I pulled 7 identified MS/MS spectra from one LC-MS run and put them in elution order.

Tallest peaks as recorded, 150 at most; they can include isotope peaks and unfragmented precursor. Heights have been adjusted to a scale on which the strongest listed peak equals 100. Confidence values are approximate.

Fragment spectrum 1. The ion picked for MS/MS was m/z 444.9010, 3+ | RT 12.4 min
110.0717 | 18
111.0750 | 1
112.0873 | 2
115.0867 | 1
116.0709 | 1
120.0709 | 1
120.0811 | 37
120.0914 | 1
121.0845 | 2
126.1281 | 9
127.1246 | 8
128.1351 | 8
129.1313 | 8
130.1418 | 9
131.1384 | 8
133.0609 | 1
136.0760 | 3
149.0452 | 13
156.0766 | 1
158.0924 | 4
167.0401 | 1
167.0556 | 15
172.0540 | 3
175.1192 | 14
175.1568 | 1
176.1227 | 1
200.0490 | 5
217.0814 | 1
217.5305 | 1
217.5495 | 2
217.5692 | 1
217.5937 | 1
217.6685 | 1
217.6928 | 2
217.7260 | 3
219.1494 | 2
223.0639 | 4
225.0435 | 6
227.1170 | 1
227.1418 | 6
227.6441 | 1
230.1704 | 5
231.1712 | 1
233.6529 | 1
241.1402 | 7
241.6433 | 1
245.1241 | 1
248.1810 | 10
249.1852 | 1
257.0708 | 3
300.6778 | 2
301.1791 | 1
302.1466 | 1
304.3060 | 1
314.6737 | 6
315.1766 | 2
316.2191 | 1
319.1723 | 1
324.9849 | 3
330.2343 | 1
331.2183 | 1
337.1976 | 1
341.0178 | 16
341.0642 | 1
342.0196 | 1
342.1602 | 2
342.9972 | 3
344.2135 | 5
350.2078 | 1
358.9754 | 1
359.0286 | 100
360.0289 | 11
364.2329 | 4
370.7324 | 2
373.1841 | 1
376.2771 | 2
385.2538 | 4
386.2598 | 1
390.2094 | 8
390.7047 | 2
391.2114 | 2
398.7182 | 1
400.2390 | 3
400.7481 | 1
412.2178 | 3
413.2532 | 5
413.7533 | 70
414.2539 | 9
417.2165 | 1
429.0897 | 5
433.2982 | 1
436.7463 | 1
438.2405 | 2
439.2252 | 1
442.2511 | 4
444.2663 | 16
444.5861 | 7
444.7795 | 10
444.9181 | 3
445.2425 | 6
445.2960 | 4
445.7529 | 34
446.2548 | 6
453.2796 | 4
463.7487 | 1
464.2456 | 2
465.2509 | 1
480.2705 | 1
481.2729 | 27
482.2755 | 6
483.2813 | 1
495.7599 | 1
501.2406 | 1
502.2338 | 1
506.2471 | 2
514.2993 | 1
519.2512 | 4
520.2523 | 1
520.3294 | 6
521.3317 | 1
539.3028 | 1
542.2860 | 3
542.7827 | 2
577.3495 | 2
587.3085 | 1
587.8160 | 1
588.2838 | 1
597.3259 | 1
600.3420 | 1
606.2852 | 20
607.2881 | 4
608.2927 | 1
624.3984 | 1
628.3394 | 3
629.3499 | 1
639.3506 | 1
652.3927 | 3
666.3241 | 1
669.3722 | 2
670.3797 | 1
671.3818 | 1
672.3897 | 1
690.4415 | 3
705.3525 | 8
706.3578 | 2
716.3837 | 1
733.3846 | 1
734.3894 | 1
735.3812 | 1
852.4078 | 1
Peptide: [TMT6plex]-NHFVSEAGSR
Conf.: high, 99%
PTMs: a TMT 6/10/11-plex tag on the N-terminus
Chemical formula: C54[13C]4H90N17[15N]O18
Intensity explained: 35%
Cleavages seen: 8 of 9
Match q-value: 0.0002
Marked peaks:
* 110.0717 = Imm-H
* 111.0750 = Imm-H isotope
* 112.0873 = Imm-R-NH3
* 120.0811 = Imm-F
* 121.0845 = Imm-F isotope
* 126.1281 = tag reporter
* 127.1246 = tag reporter
* 128.1351 = tag reporter
* 129.1313 = tag reporter
* 130.1418 = tag reporter
* 131.1384 = tag reporter
* 158.0924 = y(1)-NH3+
* 175.1192 = y(1)+
* 176.1227 = y(1)+ isotope
* 230.1704 = whole tag
* 231.1712 = whole tag isotope
* 241.1402 = b(2)++
* 241.6433 = b(2)++ isotope
* 245.1241 = y(2)-NH3+
* 302.1466 = y(3)-NH3+
* 314.6737 = b(3)++
* 315.1766 = b(3)++ isotope
* 316.2191 = a(1)+
* 319.1723 = y(3)+
* 344.2135 = b(1)+
* 373.1841 = y(4)-NH3+
* 390.2094 = y(4)+
* 391.2114 = y(4)+ isotope
* 398.7182 = b(5)-H2O++
* 439.2252 = p-NH3+++
* 453.2796 = a(2)+
* 464.2456 = b(2)-NH3+
* 465.2509 = b(2)-NH3+ isotope
* 481.2729 = b(2)+
* 482.2755 = b(2)+ isotope
* 483.2813 = b(2)+ 2nd isotope
* 501.2406 = y(5)-H2O+
* 519.2512 = y(5)+
* 520.2523 = y(5)+ isotope
* 600.3420 = a(3)+
* 606.2852 = y(6)+
* 607.2881 = y(6)+ isotope
* 608.2927 = y(6)+ 2nd isotope
* 628.3394 = b(3)+
* 705.3525 = y(7)+
* 706.3578 = y(7)+ isotope

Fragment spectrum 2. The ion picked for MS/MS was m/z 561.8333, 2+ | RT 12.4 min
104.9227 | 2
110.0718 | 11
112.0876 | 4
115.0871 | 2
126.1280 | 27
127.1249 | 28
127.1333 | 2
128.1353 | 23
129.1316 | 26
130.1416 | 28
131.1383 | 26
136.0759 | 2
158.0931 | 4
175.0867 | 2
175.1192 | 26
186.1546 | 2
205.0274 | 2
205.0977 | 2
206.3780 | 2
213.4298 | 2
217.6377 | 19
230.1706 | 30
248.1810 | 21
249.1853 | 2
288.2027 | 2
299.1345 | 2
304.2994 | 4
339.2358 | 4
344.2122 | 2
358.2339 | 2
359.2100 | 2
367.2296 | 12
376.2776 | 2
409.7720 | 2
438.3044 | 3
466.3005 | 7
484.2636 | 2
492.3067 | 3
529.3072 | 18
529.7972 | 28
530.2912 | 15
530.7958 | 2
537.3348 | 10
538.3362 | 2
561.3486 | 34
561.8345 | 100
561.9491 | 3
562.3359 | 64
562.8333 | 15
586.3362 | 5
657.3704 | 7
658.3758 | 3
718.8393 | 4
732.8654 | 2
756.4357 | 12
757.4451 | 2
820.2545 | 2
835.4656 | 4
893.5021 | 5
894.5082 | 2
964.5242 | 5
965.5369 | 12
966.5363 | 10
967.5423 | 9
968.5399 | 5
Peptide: [TMT6plex]-HVAPSNLR
Conf.: high, 99%
PTMs: a TMT 6/10/11-plex tag on the N-terminus
Chemical formula: C46[13C]4H84N15[15N]O13
Intensity explained: 68%
Cleavages seen: 5 of 7
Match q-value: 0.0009
Marked peaks:
* 110.0718 = Imm-H
* 112.0876 = Imm-R-NH3
* 126.1280 = tag reporter
* 127.1249 = tag reporter
* 127.1333 = tag reporter
* 128.1353 = tag reporter
* 129.1316 = tag reporter
* 130.1416 = tag reporter
* 131.1383 = tag reporter
* 158.0931 = y(1)-NH3+
* 175.1192 = y(1)+
* 230.1706 = whole tag
* 288.2027 = y(2)+
* 299.1345 = internal-PSN
* 339.2358 = a(1)+
* 367.2296 = b(1)+
* 438.3044 = a(2)+
* 466.3005 = b(2)+
* 537.3348 = b(3)+
* 538.3362 = b(3)+ isotope
* 561.8345 = p++
* 562.3359 = p++ isotope
* 562.8333 = p++ 2nd isotope
* 586.3362 = y(5)+
* 657.3704 = y(6)+
* 658.3758 = y(6)+ isotope
* 756.4357 = y(7)+
* 757.4451 = y(7)+ isotope
* 835.4656 = b(6)+

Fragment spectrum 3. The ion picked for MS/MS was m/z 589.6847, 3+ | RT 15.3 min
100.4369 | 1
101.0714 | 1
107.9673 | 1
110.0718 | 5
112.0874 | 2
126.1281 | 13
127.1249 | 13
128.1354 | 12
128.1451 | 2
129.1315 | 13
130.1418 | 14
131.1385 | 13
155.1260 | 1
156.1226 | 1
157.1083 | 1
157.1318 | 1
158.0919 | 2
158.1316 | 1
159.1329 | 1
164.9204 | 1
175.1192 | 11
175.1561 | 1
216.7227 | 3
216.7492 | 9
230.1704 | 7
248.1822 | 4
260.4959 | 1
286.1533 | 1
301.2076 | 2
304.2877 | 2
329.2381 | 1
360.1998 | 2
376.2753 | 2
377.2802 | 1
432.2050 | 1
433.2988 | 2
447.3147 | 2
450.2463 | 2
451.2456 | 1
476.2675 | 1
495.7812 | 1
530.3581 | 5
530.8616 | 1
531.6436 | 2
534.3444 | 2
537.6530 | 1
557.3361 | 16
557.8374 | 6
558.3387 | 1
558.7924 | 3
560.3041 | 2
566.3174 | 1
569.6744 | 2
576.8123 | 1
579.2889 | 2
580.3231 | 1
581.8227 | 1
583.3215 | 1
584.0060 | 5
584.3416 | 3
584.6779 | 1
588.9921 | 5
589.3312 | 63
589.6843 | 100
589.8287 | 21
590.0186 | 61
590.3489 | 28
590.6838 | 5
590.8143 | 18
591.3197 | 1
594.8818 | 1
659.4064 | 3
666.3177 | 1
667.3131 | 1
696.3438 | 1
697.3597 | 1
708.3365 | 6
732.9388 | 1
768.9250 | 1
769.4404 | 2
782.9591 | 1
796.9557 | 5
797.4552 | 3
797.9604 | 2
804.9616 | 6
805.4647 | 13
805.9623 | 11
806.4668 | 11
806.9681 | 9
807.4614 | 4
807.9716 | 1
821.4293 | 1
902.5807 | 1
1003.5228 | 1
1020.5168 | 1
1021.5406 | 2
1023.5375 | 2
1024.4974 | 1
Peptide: [TMT6plex]-K[TMT6plex]K[TMT6plex]DEEFQR
Conf.: high, 99%
PTMs: a TMT 6/10/11-plex tag on the N-terminus, a TMT 6/10/11-plex tag on K1 and a TMT 6/10/11-plex tag on K2
Chemical formula: C70[13C]12H134N17[15N]3O22
Intensity explained: 54%
Cleavages seen: 5 of 7
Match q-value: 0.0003
Marked peaks:
* 101.0714 = Imm-Q
* 112.0874 = Imm-R-NH3
* 126.1281 = tag reporter
* 127.1249 = tag reporter
* 128.1354 = tag reporter
* 129.1315 = tag reporter
* 130.1418 = tag reporter
* 131.1385 = tag reporter
* 157.1083 = y(1)-H2O+
* 158.0919 = y(1)-NH3+
* 175.1192 = y(1)+
* 230.1704 = whole tag
* 286.1533 = y(2)-NH3+
* 450.2463 = y(3)+
* 451.2456 = y(3)+ isotope
* 530.3581 = b(3)++
* 530.8616 = b(3)++ isotope
* 579.2889 = y(4)+
* 584.0060 = p-NH3+++
* 584.3416 = p-NH3+++ isotope
* 584.6779 = p-NH3+++ 2nd isotope
* 589.6843 = p+++
* 590.0186 = p+++ isotope
* 590.3489 = p+++ 2nd isotope
* 590.6838 = p+++ 3rd isotope
* 594.8818 = b(4)++
* 659.4064 = b(5)++
* 708.3365 = y(5)+
* 732.9388 = b(6)++

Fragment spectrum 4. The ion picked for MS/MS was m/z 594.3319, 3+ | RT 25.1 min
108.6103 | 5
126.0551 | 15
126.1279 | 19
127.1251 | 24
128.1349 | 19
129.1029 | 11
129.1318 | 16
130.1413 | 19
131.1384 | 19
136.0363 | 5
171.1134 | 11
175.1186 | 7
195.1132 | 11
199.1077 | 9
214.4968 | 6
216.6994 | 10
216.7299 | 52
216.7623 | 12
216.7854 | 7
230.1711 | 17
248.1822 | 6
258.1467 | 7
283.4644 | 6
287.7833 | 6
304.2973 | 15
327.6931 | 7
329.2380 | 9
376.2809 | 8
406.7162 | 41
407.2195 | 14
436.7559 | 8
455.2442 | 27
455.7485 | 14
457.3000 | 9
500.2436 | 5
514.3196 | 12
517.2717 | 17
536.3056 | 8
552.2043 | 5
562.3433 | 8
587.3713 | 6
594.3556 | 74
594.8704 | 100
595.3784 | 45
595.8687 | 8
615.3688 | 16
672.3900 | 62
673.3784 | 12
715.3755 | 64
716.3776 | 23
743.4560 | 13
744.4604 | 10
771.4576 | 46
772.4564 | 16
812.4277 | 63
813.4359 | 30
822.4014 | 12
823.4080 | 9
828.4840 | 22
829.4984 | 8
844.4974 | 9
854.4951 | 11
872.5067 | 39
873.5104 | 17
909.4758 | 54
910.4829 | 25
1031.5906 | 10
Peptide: [TMT6plex]-VQGTGVTPPPTPSGTR
Conf.: high, 99%
PTMs: a TMT 6/10/11-plex tag on the N-terminus
Chemical formula: C74[13C]4H130N21[15N]O25
Intensity explained: 60%
Cleavages seen: 11 of 15
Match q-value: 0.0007
Marked peaks:
* 126.1279 = tag reporter
* 127.1251 = tag reporter
* 128.1349 = tag reporter
* 129.1318 = tag reporter
* 130.1413 = tag reporter
* 131.1384 = tag reporter
* 171.1134 = internal-TP-CO
* 175.1186 = y(1)+
* 195.1132 = internal-PP
* 199.1077 = internal-TP
* 230.1711 = whole tag
* 258.1467 = internal-TGV
* 329.2380 = b(1)+
* 406.7162 = y(8)++
* 407.2195 = y(8)++ isotope
* 455.2442 = y(9)++
* 455.7485 = y(9)++ isotope
* 457.3000 = b(2)+
* 500.2436 = y(5)-NH3+
* 514.3196 = b(3)+
* 517.2717 = y(5)+
* 587.3713 = a(4)+
* 615.3688 = b(4)+
* 672.3900 = b(5)+
* 715.3755 = y(7)+
* 716.3776 = y(7)+ isotope
* 771.4576 = b(6)+
* 772.4564 = b(6)+ isotope
* 812.4277 = y(8)+
* 813.4359 = y(8)+ isotope
* 854.4951 = b(7)-H2O+
* 872.5067 = b(7)+
* 873.5104 = b(7)+ isotope
* 909.4758 = y(9)+
* 910.4829 = y(9)+ isotope

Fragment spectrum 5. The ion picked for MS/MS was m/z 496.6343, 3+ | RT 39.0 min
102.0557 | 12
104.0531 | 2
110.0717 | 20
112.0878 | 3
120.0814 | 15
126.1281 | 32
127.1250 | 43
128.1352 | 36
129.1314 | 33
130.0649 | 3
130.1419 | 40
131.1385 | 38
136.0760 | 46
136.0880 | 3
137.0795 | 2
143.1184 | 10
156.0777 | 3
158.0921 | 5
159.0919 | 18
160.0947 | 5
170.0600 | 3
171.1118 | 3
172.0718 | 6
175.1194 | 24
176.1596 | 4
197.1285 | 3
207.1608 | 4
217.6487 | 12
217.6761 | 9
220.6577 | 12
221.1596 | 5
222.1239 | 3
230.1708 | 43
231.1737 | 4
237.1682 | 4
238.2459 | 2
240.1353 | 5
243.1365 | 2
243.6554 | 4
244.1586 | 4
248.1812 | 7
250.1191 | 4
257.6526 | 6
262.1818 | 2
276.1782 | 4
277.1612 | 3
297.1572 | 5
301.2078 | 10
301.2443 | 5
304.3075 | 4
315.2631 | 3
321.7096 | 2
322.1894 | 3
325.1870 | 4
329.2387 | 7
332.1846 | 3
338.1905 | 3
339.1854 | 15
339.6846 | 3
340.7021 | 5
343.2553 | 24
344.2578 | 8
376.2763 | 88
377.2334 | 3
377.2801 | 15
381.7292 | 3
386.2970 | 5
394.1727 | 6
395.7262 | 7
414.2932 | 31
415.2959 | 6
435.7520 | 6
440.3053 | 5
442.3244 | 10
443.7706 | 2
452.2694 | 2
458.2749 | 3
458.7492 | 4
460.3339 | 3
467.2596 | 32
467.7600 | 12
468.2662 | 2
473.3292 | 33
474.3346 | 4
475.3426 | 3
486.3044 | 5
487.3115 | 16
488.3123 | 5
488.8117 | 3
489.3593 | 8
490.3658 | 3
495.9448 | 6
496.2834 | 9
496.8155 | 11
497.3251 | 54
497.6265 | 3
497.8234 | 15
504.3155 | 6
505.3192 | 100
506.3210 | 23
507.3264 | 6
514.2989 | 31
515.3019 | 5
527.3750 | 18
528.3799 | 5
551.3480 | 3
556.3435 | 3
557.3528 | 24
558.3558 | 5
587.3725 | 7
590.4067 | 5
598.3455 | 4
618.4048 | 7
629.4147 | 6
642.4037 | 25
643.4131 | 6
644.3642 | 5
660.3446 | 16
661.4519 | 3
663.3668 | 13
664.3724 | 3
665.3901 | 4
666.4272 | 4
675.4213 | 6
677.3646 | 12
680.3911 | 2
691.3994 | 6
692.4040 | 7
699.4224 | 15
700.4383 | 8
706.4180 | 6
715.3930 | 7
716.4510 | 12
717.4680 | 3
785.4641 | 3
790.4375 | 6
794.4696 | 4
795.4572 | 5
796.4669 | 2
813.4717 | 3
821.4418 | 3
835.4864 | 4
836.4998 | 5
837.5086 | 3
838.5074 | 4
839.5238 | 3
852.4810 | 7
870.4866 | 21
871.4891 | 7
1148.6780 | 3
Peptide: [TMT6plex]-AILDGNGLEK[TMT6plex]
Conf.: high, 99%
PTMs: a TMT 6/10/11-plex tag on the N-terminus and a TMT 6/10/11-plex tag on K10
Chemical formula: C60[13C]8H116N14[15N]2O20
Intensity explained: 45%
Cleavages seen: 9 of 9
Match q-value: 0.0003
Marked peaks:
* 102.0557 = Imm-E
* 126.1281 = tag reporter
* 127.1250 = tag reporter
* 128.1352 = tag reporter
* 129.1314 = tag reporter
* 130.1419 = tag reporter
* 131.1385 = tag reporter
* 230.1708 = whole tag
* 231.1737 = whole tag isotope
* 244.1586 = y(2)-H2O++
* 301.2078 = b(1)+
* 376.2763 = y(1)+
* 377.2801 = y(1)+ isotope
* 386.2970 = a(2)+
* 414.2932 = b(2)+
* 415.2959 = b(2)+ isotope
* 487.3115 = y(2)-H2O+
* 488.3123 = y(2)-H2O+ isotope
* 505.3192 = y(2)+
* 506.3210 = y(2)+ isotope
* 507.3264 = y(2)+ 2nd isotope
* 527.3750 = b(3)+
* 528.3799 = b(3)+ isotope
* 618.4048 = y(3)+
* 642.4037 = b(4)+
* 643.4131 = b(4)+ isotope
* 675.4213 = y(4)+
* 699.4224 = b(5)+
* 795.4572 = b(6)-H2O+
* 796.4669 = b(6)-H2O+ isotope
* 813.4717 = b(6)+
* 852.4810 = b(7)-H2O+
* 870.4866 = b(7)+
* 871.4891 = b(7)+ isotope

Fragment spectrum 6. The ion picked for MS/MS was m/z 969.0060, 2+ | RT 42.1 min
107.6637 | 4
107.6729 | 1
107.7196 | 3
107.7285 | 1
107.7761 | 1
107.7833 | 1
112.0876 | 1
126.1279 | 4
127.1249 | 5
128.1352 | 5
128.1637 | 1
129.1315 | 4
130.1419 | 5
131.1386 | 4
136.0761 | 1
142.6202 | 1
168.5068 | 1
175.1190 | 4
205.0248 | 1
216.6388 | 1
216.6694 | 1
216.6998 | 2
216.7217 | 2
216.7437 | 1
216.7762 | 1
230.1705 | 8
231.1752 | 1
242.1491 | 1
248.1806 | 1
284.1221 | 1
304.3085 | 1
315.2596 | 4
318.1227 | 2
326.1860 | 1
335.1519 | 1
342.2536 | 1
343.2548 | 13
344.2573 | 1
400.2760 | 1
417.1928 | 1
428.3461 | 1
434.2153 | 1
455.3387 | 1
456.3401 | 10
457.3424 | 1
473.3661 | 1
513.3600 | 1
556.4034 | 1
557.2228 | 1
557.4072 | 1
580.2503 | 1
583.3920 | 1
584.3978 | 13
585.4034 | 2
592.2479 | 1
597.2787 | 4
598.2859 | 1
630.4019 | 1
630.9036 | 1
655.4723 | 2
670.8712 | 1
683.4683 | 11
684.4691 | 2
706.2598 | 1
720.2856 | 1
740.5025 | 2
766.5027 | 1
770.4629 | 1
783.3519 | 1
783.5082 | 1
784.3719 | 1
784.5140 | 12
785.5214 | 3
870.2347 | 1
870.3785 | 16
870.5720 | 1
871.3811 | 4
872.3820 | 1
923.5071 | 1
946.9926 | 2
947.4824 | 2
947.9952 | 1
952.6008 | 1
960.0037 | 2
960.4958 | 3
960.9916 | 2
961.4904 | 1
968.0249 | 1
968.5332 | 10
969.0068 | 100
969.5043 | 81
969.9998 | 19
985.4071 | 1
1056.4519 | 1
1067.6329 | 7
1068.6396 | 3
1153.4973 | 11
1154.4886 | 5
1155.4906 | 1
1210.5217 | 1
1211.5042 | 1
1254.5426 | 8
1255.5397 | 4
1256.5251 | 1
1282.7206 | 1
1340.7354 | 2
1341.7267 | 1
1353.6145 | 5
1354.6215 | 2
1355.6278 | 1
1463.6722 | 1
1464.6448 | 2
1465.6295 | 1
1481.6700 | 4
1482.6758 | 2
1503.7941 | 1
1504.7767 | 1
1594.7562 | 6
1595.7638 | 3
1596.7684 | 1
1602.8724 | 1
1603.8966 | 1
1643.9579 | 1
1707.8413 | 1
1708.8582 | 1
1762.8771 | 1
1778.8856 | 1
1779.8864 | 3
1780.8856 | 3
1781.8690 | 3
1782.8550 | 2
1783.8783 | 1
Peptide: [TMT6plex]-LLQVTPADSGEYVC[Carbamidomethyl]R
Conf.: high, 99%
PTMs: a TMT 6/10/11-plex tag on the N-terminus and carbamidomethylation on C14
Chemical formula: C81[13C]4H138N21[15N]O27S
Intensity explained: 85%
Cleavages seen: 13 of 14
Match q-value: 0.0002
Marked peaks:
* 112.0876 = Imm-R-NH3
* 126.1279 = tag reporter
* 127.1249 = tag reporter
* 128.1352 = tag reporter
* 129.1315 = tag reporter
* 130.1419 = tag reporter
* 131.1386 = tag reporter
* 136.0761 = Imm-Y
* 175.1190 = y(1)+
* 230.1705 = whole tag
* 231.1752 = whole tag isotope
* 242.1491 = internal-LQ
* 284.1221 = internal-PAD
* 315.2596 = a(1)+
* 318.1227 = y(2)-NH3+
* 335.1519 = y(2)+
* 343.2548 = b(1)+
* 344.2573 = b(1)+ isotope
* 417.1928 = y(3)-NH3+
* 428.3461 = a(2)+
* 434.2153 = y(3)+
* 456.3401 = b(2)+
* 457.3424 = b(2)+ isotope
* 556.4034 = a(3)+
* 557.2228 = internal-PADSGE
* 557.4072 = a(3)+ isotope
* 580.2503 = y(4)-NH3+
* 584.3978 = b(3)+
* 585.4034 = b(3)+ isotope
* 597.2787 = y(4)+
* 598.2859 = y(4)+ isotope
* 655.4723 = a(4)+
* 683.4683 = b(4)+
* 684.4691 = b(4)+ isotope
* 766.5027 = b(5)-H2O+
* 783.3519 = y(6)+
* 784.5140 = b(5)+
* 785.5214 = b(5)+ isotope
* 870.3785 = y(7)+
* 871.3811 = y(7)+ isotope
* 872.3820 = y(7)+ 2nd isotope
* 952.6008 = b(7)+
* 960.0037 = p-H2O++
* 960.4958 = p-NH3++
* 960.9916 = p-NH3++ isotope
* 961.4904 = p-NH3++ 2nd isotope
* 969.0068 = p++
* 969.5043 = p++ isotope
* 969.9998 = p++ 2nd isotope
* 985.4071 = y(8)+
* 1056.4519 = y(9)+
* 1067.6329 = b(8)+
* 1068.6396 = b(8)+ isotope
* 1153.4973 = y(10)+
* 1254.5426 = y(11)+
* 1255.5397 = y(11)+ isotope
* 1340.7354 = b(11)+
* 1353.6145 = y(12)+
* 1354.6215 = y(12)+ isotope
* 1355.6278 = y(12)+ 2nd isotope
* 1463.6722 = y(13)-H2O+
* 1464.6448 = y(13)-NH3+
* 1481.6700 = y(13)+
* 1482.6758 = y(13)+ isotope
* 1503.7941 = b(12)+
* 1594.7562 = y(14)+
* 1595.7638 = y(14)+ isotope
* 1596.7684 = y(14)+ 2nd isotope
* 1602.8724 = b(13)+
* 1762.8771 = b(14)+

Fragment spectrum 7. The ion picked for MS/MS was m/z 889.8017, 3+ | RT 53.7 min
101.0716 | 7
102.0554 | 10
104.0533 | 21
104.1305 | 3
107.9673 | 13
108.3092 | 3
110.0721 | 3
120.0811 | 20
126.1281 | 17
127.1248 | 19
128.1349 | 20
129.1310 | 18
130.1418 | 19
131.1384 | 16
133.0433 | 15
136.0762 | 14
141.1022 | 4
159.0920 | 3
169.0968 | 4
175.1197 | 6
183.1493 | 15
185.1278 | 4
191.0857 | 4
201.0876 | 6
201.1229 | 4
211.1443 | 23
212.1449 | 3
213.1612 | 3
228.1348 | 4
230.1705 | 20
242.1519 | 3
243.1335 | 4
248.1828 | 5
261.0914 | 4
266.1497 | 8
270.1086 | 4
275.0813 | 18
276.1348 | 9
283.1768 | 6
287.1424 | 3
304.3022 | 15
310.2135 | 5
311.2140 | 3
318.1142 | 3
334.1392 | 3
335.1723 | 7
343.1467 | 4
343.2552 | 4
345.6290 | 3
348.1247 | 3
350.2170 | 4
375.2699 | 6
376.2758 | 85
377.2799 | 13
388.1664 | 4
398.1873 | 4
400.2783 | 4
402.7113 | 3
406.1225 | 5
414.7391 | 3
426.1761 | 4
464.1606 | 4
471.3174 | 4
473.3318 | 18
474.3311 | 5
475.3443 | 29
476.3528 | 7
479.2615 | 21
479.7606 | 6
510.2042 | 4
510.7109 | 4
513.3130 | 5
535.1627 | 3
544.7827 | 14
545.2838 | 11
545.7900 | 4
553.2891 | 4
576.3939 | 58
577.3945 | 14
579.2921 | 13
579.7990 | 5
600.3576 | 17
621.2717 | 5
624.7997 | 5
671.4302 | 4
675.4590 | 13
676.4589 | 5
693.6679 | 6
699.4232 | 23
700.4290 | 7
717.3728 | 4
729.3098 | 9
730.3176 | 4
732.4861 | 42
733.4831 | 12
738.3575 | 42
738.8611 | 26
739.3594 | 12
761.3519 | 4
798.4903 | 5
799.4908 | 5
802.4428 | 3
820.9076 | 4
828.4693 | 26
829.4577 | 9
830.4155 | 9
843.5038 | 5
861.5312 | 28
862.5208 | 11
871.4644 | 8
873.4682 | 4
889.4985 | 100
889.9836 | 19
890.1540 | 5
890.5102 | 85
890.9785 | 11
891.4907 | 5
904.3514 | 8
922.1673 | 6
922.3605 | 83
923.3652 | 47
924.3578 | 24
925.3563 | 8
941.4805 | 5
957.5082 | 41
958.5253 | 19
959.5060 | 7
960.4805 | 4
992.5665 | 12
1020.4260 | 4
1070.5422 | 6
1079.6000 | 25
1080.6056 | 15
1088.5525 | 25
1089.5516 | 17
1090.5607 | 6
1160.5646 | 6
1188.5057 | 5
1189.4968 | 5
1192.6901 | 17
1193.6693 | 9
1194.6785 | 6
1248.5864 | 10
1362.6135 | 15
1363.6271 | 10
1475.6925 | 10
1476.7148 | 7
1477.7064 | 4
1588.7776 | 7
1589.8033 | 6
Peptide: [TMT6plex]-AVAEVEEMC[Carbamidomethyl]NILSMEGVTVK[TMT6plex]
Conf.: high, 99%
PTMs: a TMT 6/10/11-plex tag on the N-terminus, carbamidomethylation on C9 and a TMT 6/10/11-plex tag on K20
Chemical formula: C108[13C]8H197N25[15N]2O37S3
Intensity explained: 45%
Cleavages seen: 18 of 19
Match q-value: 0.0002
Marked peaks:
* 102.0554 = Imm-E
* 104.0533 = Imm-M
* 126.1281 = tag reporter
* 127.1248 = tag reporter
* 128.1349 = tag reporter
* 129.1310 = tag reporter
* 130.1418 = tag reporter
* 131.1384 = tag reporter
* 133.0433 = Imm-C(cam)
* 201.0876 = internal-AE
* 201.1229 = internal-LS
* 228.1348 = internal-NI
* 230.1705 = whole tag
* 261.0914 = internal-EM
* 275.0813 = internal-C[Carbamidomethyl]N
* 318.1142 = internal-MEG
* 348.1247 = internal-SME
* 376.2758 = y(1)+
* 377.2799 = y(1)+ isotope
* 388.1664 = internal-C[Carbamidomethyl]NI
* 400.2783 = b(2)+
* 406.1225 = internal-MC[Carbamidomethyl]N
* 471.3174 = b(3)+
* 475.3443 = y(2)+
* 535.1627 = internal-EMC[Carbamidomethyl]N
* 576.3939 = y(3)+
* 577.3945 = y(3)+ isotope
* 600.3576 = b(4)+
* 671.4302 = a(5)+
* 675.4590 = y(4)+
* 676.4589 = y(4)+ isotope
* 699.4232 = b(5)+
* 700.4290 = b(5)+ isotope
* 732.4861 = y(5)+
* 733.4831 = y(5)+ isotope
* 828.4693 = b(6)+
* 843.5038 = y(6)-H2O+
* 861.5312 = y(6)+
* 957.5082 = b(7)+
* 992.5665 = y(7)+
* 1070.5422 = b(8)-H2O+
* 1079.6000 = y(8)+
* 1080.6056 = y(8)+ isotope
* 1088.5525 = b(8)+
* 1089.5516 = b(8)+ isotope
* 1090.5607 = b(8)+ 2nd isotope
* 1192.6901 = y(9)+
* 1248.5864 = b(9)+
* 1362.6135 = b(10)+
* 1363.6271 = b(10)+ isotope
* 1475.6925 = b(11)+
* 1588.7776 = b(12)+

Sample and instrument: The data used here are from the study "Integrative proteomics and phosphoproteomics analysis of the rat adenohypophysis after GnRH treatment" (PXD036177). Biological source: Rattus norvegicus. Experimental condition: material: adenohypophysis; multiplexed conditions: negative control and GnRH (gonadorelin) treated. Digestion protease: trypsin. The peptide ions were fragmented by HCD; the mass spectrometer was Q Exactive HF.